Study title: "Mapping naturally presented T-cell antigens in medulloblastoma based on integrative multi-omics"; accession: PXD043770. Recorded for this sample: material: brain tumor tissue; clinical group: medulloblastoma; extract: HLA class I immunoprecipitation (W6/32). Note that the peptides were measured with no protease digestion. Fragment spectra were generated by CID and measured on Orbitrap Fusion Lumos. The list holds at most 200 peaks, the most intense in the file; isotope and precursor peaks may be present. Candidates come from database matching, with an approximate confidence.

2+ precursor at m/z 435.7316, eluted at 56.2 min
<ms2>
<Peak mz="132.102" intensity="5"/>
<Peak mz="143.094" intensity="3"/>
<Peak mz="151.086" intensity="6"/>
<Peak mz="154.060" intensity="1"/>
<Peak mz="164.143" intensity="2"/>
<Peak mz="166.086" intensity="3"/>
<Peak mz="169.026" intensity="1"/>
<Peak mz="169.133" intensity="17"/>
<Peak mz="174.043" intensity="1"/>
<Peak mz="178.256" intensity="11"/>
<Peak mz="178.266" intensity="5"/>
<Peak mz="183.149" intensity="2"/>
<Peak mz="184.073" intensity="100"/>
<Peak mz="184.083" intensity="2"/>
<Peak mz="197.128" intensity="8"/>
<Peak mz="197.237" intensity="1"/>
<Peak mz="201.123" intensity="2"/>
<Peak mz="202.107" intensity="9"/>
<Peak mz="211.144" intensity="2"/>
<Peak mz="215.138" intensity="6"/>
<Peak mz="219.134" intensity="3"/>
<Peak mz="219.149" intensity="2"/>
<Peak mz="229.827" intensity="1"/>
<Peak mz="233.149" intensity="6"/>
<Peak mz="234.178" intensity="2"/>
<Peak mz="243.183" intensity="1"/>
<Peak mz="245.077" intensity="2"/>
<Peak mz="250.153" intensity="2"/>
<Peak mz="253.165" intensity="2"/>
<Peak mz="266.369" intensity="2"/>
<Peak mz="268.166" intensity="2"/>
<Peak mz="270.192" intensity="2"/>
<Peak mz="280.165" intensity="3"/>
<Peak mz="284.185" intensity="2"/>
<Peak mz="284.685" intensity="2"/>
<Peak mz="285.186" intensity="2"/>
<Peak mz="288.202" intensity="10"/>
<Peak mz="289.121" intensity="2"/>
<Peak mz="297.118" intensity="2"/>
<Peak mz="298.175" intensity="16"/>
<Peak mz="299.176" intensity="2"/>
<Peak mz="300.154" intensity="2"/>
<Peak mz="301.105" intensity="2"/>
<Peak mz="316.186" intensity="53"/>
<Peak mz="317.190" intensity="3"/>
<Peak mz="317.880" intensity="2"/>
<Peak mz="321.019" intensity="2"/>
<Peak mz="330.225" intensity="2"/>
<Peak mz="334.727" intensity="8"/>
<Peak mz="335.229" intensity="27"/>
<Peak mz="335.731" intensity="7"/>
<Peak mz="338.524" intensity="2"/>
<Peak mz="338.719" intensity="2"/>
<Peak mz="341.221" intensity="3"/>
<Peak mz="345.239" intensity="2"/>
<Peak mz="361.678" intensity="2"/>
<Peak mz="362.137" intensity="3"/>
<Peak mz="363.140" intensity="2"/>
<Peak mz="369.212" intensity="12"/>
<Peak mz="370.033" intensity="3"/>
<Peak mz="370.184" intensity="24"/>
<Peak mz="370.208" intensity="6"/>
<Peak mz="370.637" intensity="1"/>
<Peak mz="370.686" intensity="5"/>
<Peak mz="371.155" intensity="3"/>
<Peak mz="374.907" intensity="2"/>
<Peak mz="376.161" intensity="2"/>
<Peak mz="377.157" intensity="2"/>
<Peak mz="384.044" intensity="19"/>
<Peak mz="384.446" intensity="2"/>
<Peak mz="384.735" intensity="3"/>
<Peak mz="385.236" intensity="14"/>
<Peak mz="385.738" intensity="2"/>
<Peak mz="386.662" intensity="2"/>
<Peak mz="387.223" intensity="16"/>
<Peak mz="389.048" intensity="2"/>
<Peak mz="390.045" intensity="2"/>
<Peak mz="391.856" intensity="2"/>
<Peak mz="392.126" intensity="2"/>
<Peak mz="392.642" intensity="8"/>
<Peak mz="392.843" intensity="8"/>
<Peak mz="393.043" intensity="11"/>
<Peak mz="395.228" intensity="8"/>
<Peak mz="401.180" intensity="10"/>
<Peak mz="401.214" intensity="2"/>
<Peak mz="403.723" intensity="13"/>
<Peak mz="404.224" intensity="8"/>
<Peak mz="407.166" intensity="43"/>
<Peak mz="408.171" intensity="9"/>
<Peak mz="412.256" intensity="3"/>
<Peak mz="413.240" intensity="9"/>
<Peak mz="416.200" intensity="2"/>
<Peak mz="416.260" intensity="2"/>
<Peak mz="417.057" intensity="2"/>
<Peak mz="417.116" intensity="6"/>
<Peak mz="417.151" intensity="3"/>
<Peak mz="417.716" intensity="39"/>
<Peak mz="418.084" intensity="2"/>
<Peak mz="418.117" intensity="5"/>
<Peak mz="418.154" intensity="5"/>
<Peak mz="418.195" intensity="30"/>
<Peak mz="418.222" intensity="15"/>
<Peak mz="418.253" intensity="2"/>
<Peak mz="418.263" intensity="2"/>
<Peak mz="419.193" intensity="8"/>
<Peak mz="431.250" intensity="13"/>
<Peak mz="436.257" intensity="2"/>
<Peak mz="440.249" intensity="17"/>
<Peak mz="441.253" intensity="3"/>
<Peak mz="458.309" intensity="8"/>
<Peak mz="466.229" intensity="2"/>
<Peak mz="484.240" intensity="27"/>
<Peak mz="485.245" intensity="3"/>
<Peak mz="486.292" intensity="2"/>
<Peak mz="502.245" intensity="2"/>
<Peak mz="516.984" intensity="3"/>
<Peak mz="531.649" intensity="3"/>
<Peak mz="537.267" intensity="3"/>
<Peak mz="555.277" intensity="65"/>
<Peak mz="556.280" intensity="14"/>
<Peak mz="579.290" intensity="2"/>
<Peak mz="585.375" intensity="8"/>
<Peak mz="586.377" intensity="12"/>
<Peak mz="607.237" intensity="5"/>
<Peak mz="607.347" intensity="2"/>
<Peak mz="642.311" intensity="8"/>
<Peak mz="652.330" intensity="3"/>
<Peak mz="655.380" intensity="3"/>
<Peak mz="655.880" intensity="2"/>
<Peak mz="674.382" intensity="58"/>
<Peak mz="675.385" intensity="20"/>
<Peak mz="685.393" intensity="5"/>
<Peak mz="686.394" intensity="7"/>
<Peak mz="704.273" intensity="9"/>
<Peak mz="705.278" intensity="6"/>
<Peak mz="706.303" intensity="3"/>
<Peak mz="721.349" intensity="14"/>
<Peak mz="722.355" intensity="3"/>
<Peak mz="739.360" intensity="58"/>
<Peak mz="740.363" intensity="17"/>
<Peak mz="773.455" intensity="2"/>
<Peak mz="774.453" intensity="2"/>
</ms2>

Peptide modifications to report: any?
No, none to report.

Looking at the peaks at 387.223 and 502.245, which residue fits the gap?
Subtraction gives 115.022, which matches the residue mass of aspartate (D) (115.027).

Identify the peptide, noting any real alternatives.
LPSADAPSL [95%]

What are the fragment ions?
555.277 is b6 | 739.360 is b8 | 316.186 is y3 | 484.240 is b5 | 740.363 is b8 M+1 | 298.175 is b3 | 387.223 is y4 | 556.280 is b6 M+1 | 721.349 is b8-H2O | 369.212 is b4 | 642.311 is y7-H2O | 132.102 is y1 | 652.330 is b7 | 317.190 is y3 M+1 | 485.245 is b5 M+1 | 341.221 is a4 | 722.355 is b8-H2O M+1 | 219.134 is y2 | 371.155 is internal-PSAD | 280.165 is b3-H2O | 537.267 is b6-H2O | 211.144 is b2 | 466.229 is b5-H2O | 299.176 is b3 M+1 | 183.149 is a2 | 502.245 is y5 | 201.123 is y2-H2O

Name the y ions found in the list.
y1, y2, y3, y4 and y5.

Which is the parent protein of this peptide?
Solute carrier family 12 member 4 (SLC12A4, Q9UP95), residues 396 to 404.

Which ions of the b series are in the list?
b2, b3, b4, b5, b6, b7 and b8.

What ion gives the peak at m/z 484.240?
Assignment for m/z 484.240: b5, i.e. the first 5 residues (LPSAD), charge 1+.